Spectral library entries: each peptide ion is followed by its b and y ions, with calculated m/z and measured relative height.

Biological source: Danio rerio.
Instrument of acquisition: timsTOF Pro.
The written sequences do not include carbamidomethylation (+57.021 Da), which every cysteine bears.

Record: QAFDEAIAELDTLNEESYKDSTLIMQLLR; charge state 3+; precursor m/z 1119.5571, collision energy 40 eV
462.198 [367] (b4)
659.382 [816] (y11²⁺)
775.362 [1000] (b7)
784.429 [612] (y13²⁺)
975.442 [469] (b9)
1077.559 [367] (y18²⁺)
1135.073 [428] (y19²⁺)
1291.655 [775] (y22²⁺)
1317.756 [184] (y11)
1348.197 [775] (y23²⁺)

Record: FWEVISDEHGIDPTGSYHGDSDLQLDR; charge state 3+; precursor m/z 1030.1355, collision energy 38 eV
290.146 [365] (y2)
334.155 [459] (b2)
403.230 [311] (y3)
463.198 [824] (b3)
562.266 [771] (b4)
578.273 [771] (y10²⁺)
644.373 [946] (y5)
675.350 [365] (b5)
703.321 [716] (y12²⁺)
731.831 [324] (y13²⁺)
830.882 [541] (y15²⁺)
846.432 [149] (y7)
885.902 [1000] (b16²⁺)
944.937 [757] (y17²⁺)
961.458 [406] (y8)
973.448 [135] (y18²⁺)
1006.452 [392] (b8)
1018.480 [311] (y9)
1035.963 [135] (b18²⁺)
1041.977 [365] (y19²⁺)
1207.528 [784] (y22²⁺)
1223.017 [662] (b22²⁺)
1457.644 [567] (b26²⁺)

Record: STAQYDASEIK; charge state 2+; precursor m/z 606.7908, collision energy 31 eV
260.197 [615] (y2)
388.183 [442] (b4)
389.239 [673] (y3)
476.271 [769] (y4)
547.309 [692] (y5)
662.336 [808] (y6)
666.273 [1000] (b6)
825.399 [865] (y7)
953.457 [942] (y8)
1024.495 [750] (y9)

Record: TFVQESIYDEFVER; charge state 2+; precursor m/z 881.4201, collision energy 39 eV
249.123 [113] (b2)
348.192 [1000] (b3)
403.230 [587] (y3)
476.250 [691] (b4)
550.298 [93] (y4)
605.293 [93] (b5)
679.341 [474] (y5)
692.325 [361] (b6)
794.368 [113] (y6)
805.409 [557] (b7)
957.431 [660] (y7)
968.472 [113] (b8)
1070.515 [206] (y8)
1083.499 [320] (b9)
1157.547 [567] (y9)
1212.542 [340] (b10)
1286.590 [412] (y10)
1414.649 [381] (y11)